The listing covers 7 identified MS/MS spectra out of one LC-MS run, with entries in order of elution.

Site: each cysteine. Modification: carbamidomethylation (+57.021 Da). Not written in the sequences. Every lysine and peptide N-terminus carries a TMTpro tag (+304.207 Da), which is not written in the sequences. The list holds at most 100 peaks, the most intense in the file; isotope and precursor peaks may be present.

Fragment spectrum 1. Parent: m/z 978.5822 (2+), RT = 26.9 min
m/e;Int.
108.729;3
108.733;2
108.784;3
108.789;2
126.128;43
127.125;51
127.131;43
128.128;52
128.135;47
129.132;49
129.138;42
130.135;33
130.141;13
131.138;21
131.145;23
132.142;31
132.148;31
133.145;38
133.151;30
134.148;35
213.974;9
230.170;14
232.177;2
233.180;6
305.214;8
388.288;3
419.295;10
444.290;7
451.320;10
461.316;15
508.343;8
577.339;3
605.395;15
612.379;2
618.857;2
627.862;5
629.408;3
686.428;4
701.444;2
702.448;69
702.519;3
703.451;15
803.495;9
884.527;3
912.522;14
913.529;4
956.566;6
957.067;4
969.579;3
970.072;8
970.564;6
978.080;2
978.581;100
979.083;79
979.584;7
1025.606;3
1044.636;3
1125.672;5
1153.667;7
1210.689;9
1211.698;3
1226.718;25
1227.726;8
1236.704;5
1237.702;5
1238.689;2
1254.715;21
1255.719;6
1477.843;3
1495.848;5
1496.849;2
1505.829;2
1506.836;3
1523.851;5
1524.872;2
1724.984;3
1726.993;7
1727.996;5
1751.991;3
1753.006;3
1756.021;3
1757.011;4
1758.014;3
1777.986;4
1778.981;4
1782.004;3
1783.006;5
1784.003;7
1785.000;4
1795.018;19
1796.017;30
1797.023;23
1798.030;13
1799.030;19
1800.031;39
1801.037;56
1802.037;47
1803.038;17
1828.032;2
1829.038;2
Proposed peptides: {"RPAGPELQTPPGK": "almost certain"}
Theoretical neutral mass: 1955.1449 Da; Precursor neutral mass: 1955.150 Da
Matched peaks:
126.128: reporter
127.125: reporter
127.131: reporter
128.128: reporter
128.135: reporter
129.132: reporter
129.138: reporter
130.135: reporter
130.141: reporter
131.138: reporter
131.145: reporter
132.142: reporter
132.148: reporter
133.145: reporter
133.151: reporter
134.148: reporter
305.214: intact tag
451.320: y1
461.316: b1
508.343: y2
577.339: b8^2
605.395: y3
612.379: b3-NH3
618.857: b9-H2O^2
627.862: b9^2
629.408: b3
686.428: b4
702.448: y4
703.451: y4 M+1
803.495: y5
884.527: a6
912.522: b6
913.529: b6 M+1
969.579: p-H2O^2
970.072: p-NH3^2
978.581: p^2
979.083: p^2 M+1
979.584: p^2 M+2
1025.606: b7
1044.636: y7
1125.672: a8
1153.667: b8
1226.718: a9
1227.726: a9 M+1
1236.704: b9-H2O
1237.702: b9-H2O M+1
1254.715: b9
1255.719: b9 M+1
1477.843: y12-H2O
1495.848: y12
1496.849: y12 M+1
1505.829: b12
1506.836: b12 M+1

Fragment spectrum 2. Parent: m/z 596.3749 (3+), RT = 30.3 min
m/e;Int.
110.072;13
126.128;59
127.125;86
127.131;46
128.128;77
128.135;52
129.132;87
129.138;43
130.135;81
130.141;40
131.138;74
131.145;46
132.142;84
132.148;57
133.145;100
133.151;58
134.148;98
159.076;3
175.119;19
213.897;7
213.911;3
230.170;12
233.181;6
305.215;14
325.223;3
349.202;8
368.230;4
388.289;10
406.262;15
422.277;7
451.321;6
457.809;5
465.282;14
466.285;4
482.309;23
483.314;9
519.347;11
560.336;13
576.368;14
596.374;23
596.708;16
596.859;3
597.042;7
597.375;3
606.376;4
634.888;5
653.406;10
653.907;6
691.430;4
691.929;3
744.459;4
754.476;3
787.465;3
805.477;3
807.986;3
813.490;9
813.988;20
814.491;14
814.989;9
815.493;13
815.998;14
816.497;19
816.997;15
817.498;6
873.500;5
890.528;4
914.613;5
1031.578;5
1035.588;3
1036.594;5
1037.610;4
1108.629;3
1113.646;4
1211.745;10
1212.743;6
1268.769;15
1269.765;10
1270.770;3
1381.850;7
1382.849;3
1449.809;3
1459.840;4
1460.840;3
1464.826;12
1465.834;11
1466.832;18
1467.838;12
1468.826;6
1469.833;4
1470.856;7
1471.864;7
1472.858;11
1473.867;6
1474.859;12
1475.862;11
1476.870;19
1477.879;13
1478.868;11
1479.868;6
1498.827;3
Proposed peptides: {"TLGPAEKPPLR": "almost certain"}
Theoretical neutral mass: 1786.0962 Da; Precursor neutral mass: 1786.103 Da
Matched peaks:
126.128: reporter
127.125: reporter
127.131: reporter
128.128: reporter
128.135: reporter
129.132: reporter
129.138: reporter
130.135: reporter
130.141: reporter
131.138: reporter
131.145: reporter
132.142: reporter
132.148: reporter
133.145: reporter
133.151: reporter
134.148: reporter
175.119: y1
305.215: intact tag
368.230: y3-NH3
406.262: b1
457.809: y5^2
465.282: y4-NH3
466.285: y4-NH3 M+1
482.309: y4
483.314: y4 M+1
519.347: b2
576.368: b3
596.374: p^3
596.708: p^3 M+1
597.042: p^3 M+2
597.375: p^3 M+3
606.376: y8^2
634.888: y9^2
653.406: b7^2
653.907: b7^2 M+1
691.430: y10^2
691.929: y10^2 M+1
744.459: b5
873.500: b6
914.613: y5
1211.745: y8
1212.743: y8 M+1
1268.769: y9
1269.765: y9 M+1
1270.770: y9 M+2
1381.850: y10
1382.849: y10 M+1

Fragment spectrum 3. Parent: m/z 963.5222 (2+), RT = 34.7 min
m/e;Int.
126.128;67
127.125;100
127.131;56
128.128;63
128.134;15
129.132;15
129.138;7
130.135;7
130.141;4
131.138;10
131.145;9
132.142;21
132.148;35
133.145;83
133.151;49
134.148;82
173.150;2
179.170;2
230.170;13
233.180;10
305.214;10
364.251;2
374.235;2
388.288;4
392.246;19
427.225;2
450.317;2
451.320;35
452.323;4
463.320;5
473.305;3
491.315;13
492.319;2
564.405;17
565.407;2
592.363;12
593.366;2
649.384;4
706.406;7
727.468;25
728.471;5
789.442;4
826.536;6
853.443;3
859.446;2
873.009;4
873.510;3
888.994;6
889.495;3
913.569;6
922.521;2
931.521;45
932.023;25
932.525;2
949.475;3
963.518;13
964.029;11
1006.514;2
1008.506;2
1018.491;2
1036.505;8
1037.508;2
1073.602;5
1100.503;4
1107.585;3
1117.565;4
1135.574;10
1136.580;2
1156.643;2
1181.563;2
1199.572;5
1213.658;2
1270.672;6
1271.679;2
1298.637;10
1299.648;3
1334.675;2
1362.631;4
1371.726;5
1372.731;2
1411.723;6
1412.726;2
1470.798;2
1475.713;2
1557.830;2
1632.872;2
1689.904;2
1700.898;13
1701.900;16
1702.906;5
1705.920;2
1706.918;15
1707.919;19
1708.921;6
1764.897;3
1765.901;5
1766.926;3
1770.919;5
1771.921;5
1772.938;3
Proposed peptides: {"SVTGGM[+15.9949]CSVYLK": "almost certain"}
Theoretical neutral mass: 1925.0248 Da; Precursor neutral mass: 1925.030 Da
Matched peaks:
126.128: reporter
127.125: reporter
127.131: reporter
128.128: reporter
128.134: reporter
129.132: reporter
129.138: reporter
130.135: reporter
130.141: reporter
131.138: reporter
131.145: reporter
132.142: reporter
132.148: reporter
133.145: reporter
133.151: reporter
134.148: reporter
305.214: intact tag
364.251: a1
392.246: b1
451.320: y1
452.323: y1 M+1
463.320: a2
473.305: b2-H2O
491.315: b2
492.319: b2 M+1
564.405: y2
565.407: y2 M+1
592.363: b3
593.366: b3 M+1
649.384: b4
706.406: b5
727.468: y3
728.471: y3 M+1
789.442: b6-CH4SO
826.536: y4
853.443: b6
913.569: y5
931.521: p-CH4SO^2
932.023: p-CH4SO^2 M+1
932.525: p-CH4SO^2 M+2
949.475: b7-CH4SO
963.518: p^2
1036.505: b8-CH4SO
1037.508: b8-CH4SO M+1
1073.602: y6
1100.503: b8
1135.574: b9-CH4SO
1136.580: b9-CH4SO M+1
1156.643: y7-CH4SO
1181.563: b9-H2O
1199.572: b9
1213.658: y8-CH4SO
1270.672: y9-CH4SO
1271.679: y9-CH4SO M+1
1298.637: b10-CH4SO
1299.648: b10-CH4SO M+1
1334.675: y9
1362.631: b10
1371.726: y10-CH4SO
1372.731: y10-CH4SO M+1
1411.723: b11-CH4SO
1412.726: b11-CH4SO M+1
1470.798: y11-CH4SO
1475.713: b11

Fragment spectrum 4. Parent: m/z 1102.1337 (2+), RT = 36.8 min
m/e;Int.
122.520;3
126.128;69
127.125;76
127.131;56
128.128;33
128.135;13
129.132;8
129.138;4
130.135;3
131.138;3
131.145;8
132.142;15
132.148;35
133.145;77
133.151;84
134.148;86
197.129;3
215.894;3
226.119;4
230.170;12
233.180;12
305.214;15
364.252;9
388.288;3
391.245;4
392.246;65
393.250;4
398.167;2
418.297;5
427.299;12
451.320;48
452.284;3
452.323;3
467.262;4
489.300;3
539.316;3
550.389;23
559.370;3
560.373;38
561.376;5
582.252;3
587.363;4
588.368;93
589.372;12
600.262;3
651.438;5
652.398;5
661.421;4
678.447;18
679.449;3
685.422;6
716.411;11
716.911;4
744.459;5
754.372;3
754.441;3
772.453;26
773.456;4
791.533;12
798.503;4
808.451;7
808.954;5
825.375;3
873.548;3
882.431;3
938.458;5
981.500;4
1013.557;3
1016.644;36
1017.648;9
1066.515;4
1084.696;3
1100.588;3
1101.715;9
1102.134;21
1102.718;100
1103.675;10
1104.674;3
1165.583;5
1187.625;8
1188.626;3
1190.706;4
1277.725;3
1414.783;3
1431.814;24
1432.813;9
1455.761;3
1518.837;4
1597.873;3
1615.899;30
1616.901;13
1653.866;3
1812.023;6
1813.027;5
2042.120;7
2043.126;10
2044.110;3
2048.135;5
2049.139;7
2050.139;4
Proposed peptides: {"SPVPSPGSSSPQLQVK": "almost certain"}
Theoretical neutral mass: 2202.2505 Da; Precursor neutral mass: 2202.253 Da
Matched peaks:
126.128: reporter
127.125: reporter
127.131: reporter
128.128: reporter
128.135: reporter
129.132: reporter
129.138: reporter
130.135: reporter
131.138: reporter
131.145: reporter
132.142: reporter
132.148: reporter
133.145: reporter
133.151: reporter
134.148: reporter
197.129: int PV
226.119: int PQ
305.214: intact tag
364.252: a1
392.246: b1
393.250: b1 M+1
451.320: y1
452.323: y1 M+1
467.262: int PQLQ
489.300: b2
550.389: y2
560.373: a3
561.376: a3 M+1
588.368: b3
589.372: b3 M+1
661.421: y3-NH3
678.447: y3
679.449: y3 M+1
685.422: b4
716.411: y11^2
716.911: y11^2 M+1
744.459: a5
754.441: b5-H2O
772.453: b5
773.456: b5 M+1
791.533: y4
808.451: y13^2
808.954: y13^2 M+1
1013.557: b8
1016.644: y6
1017.648: y6 M+1
1102.134: p^2
1187.625: b10
1188.626: b10 M+1
1190.706: y8
1414.783: y11-NH3
1431.814: y11
1432.813: y11 M+1
1518.837: y12
1615.899: y13
1616.901: y13 M+1
1653.866: b14
1812.023: y15
1813.027: y15 M+1

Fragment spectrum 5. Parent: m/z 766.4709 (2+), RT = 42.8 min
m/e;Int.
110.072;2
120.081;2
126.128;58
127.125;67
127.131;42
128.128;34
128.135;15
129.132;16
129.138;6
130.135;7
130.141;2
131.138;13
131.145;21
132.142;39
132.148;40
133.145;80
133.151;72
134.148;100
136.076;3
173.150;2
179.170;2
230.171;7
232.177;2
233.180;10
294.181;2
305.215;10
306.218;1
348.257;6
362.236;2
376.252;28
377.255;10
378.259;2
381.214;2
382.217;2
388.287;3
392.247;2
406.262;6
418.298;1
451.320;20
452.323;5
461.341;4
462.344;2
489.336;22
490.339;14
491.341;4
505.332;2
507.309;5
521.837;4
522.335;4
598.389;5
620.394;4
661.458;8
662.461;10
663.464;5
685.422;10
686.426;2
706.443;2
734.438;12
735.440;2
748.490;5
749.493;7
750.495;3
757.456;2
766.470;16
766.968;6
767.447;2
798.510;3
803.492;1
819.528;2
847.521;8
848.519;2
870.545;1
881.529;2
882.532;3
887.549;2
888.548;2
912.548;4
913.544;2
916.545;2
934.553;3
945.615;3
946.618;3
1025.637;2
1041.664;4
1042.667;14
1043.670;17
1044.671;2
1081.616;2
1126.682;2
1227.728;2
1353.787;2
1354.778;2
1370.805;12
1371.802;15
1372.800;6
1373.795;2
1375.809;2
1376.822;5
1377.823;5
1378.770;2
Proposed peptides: {"TTLNISFK": "almost certain"}
Theoretical neutral mass: 1530.9267 Da; Precursor neutral mass: 1530.927 Da
Matched peaks:
120.081: F immonium
126.128: reporter
127.125: reporter
127.131: reporter
128.128: reporter
128.135: reporter
129.132: reporter
129.138: reporter
130.135: reporter
130.141: reporter
131.138: reporter
131.145: reporter
132.142: reporter
132.148: reporter
133.145: reporter
133.151: reporter
134.148: reporter
305.215: intact tag
306.218: intact tag M+1
406.262: b1
451.320: y1
452.323: y1 M+1
507.309: b2
598.389: y2
620.394: b3
685.422: y3
686.426: y3 M+1
706.443: a4
734.438: b4
735.440: b4 M+1
766.470: p^2
766.968: p^2 M+1
798.510: y4
819.528: a5
847.521: b5
848.519: b5 M+1
912.548: y5
913.544: y5 M+1
916.545: b6-H2O
934.553: b6
1025.637: y6
1081.616: b7
1126.682: y7

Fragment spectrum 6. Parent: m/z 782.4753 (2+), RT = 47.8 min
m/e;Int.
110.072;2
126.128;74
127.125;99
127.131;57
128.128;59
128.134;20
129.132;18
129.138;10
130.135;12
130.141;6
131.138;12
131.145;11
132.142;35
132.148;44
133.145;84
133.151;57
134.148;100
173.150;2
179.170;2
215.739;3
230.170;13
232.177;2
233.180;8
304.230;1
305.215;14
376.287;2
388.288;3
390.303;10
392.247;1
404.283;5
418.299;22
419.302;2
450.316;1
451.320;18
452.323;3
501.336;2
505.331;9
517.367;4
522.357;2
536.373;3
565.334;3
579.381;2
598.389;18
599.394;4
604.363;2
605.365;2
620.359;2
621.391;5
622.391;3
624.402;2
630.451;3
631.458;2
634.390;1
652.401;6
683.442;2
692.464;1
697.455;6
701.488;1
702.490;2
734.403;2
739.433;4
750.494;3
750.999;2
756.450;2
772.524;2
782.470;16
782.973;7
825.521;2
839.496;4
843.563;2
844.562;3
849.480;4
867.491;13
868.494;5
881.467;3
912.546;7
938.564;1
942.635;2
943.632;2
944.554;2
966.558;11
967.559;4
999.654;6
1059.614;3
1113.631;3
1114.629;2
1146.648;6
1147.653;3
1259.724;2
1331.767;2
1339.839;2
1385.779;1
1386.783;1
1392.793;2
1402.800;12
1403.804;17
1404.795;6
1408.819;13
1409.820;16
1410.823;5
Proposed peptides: {"LSFSQVFK": "almost certain"}
Theoretical neutral mass: 1562.9318 Da; Precursor neutral mass: 1562.936 Da
Matched peaks:
126.128: reporter
127.125: reporter
127.131: reporter
128.128: reporter
128.134: reporter
129.132: reporter
129.138: reporter
130.135: reporter
130.141: reporter
131.138: reporter
131.145: reporter
132.142: reporter
132.148: reporter
133.145: reporter
133.151: reporter
134.148: reporter
305.215: intact tag
390.303: a1
418.299: b1
419.302: b1 M+1
451.320: y1
452.323: y1 M+1
505.331: b2
598.389: y2
599.394: y2 M+1
624.402: a3
634.390: b3-H2O
652.401: b3
697.455: y3
739.433: b4
782.470: p^2
782.973: p^2 M+1
825.521: y4
839.496: a5
849.480: b5-H2O
867.491: b5
868.494: b5 M+1
912.546: y5
938.564: a6
966.558: b6
967.559: b6 M+1
1059.614: y6
1113.631: b7
1114.629: b7 M+1
1146.648: y7
1147.653: y7 M+1

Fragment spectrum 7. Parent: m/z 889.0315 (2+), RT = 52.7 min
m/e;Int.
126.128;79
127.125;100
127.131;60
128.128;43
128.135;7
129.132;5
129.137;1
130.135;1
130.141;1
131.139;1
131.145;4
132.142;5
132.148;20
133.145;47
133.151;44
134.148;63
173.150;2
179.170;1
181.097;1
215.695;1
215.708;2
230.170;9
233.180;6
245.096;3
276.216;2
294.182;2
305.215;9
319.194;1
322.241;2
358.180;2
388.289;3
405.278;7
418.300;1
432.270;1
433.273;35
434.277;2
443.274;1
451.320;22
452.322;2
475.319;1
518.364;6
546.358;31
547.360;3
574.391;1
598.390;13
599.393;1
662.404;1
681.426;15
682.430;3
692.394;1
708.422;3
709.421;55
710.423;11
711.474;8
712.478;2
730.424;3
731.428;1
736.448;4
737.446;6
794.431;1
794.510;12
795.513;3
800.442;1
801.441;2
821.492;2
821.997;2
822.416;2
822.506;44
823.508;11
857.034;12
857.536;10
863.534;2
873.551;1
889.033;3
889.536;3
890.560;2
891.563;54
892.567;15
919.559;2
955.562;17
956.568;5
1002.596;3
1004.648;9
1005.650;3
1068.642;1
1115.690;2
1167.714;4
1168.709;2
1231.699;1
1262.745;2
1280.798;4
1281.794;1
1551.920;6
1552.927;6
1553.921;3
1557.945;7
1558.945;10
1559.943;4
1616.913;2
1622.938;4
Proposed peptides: {"QLYLPM[+15.9949]LFK": "almost certain"}
Theoretical neutral mass: 1776.0505 Da; Precursor neutral mass: 1776.048 Da
Matched peaks:
126.128: reporter
127.125: reporter
127.131: reporter
128.128: reporter
128.135: reporter
129.132: reporter
129.137: reporter
130.135: reporter
130.141: reporter
131.139: reporter
131.145: reporter
132.142: reporter
132.148: reporter
133.145: reporter
133.151: reporter
134.148: reporter
245.096: int PM[+15.9949]
305.215: intact tag
358.180: int LPM[+15.9949]
405.278: a1
433.273: b1
434.277: b1 M+1
451.320: y1
452.322: y1 M+1
518.364: a2
546.358: b2
547.360: b2 M+1
598.390: y2
599.393: y2 M+1
681.426: a3
682.430: a3 M+1
692.394: b3-NH3
709.421: b3
710.423: b3 M+1
711.474: y3
712.478: y3 M+1
794.510: a4
795.513: a4 M+1
822.506: b4
823.508: b4 M+1
857.034: p-CH4SO^2
857.536: p-CH4SO^2 M+1
889.033: p^2
889.536: p^2 M+1
891.563: a5
892.567: a5 M+1
919.559: b5
955.562: y5
956.568: y5 M+1
1002.596: b6-CH4SO
1004.648: y6-CH4SO
1005.650: y6-CH4SO M+1
1068.642: y6
1167.714: y7-CH4SO
1168.709: y7-CH4SO M+1
1231.699: y7
1262.745: b8-CH4SO
1280.798: y8-CH4SO
1281.794: y8-CH4SO M+1

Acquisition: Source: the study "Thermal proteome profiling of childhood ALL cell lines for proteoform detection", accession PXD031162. Organism of origin: Homo sapiens. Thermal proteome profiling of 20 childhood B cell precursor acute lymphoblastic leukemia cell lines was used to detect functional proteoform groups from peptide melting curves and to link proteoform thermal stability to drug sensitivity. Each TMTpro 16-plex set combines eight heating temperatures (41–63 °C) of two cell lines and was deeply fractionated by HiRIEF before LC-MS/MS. The sample: material: cells; health: childhood B cell precursor acute lymphoblastic leukemia; extract: soluble protein after heat treatment; fraction: 56. The digest was prepared with trypsin. Fragment spectra were generated by HCD and measured on Q Exactive HF.